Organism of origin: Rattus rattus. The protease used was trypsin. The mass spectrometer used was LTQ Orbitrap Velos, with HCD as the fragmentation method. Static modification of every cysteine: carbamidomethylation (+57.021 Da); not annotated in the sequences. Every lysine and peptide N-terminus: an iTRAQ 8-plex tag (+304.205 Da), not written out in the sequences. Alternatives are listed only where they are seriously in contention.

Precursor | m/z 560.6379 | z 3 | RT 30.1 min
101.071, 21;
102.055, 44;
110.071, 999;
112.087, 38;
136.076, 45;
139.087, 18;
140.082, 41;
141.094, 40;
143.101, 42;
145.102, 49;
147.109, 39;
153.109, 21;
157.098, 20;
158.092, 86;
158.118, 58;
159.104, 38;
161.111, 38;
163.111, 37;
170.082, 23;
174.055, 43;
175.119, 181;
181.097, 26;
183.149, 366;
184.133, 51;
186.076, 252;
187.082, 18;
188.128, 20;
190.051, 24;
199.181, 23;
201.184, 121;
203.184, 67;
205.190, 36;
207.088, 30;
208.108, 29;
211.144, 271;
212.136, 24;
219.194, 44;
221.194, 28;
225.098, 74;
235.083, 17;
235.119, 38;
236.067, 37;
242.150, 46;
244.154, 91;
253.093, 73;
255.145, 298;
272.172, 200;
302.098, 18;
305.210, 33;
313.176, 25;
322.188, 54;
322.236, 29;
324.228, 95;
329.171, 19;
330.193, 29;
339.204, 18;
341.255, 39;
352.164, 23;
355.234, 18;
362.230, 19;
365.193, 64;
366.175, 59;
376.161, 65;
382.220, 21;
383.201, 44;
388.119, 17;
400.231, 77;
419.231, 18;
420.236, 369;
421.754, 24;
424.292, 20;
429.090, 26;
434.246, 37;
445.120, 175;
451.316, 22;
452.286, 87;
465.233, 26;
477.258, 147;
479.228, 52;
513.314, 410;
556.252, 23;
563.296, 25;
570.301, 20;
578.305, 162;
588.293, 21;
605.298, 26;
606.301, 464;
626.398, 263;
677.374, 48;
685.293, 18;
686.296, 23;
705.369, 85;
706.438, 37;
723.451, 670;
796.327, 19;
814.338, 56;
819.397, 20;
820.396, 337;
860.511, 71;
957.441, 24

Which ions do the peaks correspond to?
imm Q	101.07
imm E	102.06
imm H	110.07
imm R-NH3	112.09
y1-NH3	158.09
y1	175.12
int PI-CO	183.15
int PI	211.14
int DH-CO	225.10
int HP	235.12
int IQ	242.15
int DH	253.09
y2-NH3	255.15
y2	272.17
tag ion	305.21
int PII	324.23
int IQP	339.20
int VDH	352.16
int IIQ	355.23
y6 2+	362.23
y3-H2O	382.22
y3-NH3	383.20
y3	400.23
b1	420.24
int PIIQ	452.29
b2	477.26
b6 2+	479.23
y4	513.31
a3	578.31
b3-H2O	588.29
b3	606.30
y5	626.40
a4	677.37
b4	705.37
y6	723.45
b5	820.40
y7	860.51
b6	957.44

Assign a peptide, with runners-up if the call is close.
DGEVDHPIIQPR
Reliability: near certain
Close rivals: none in contention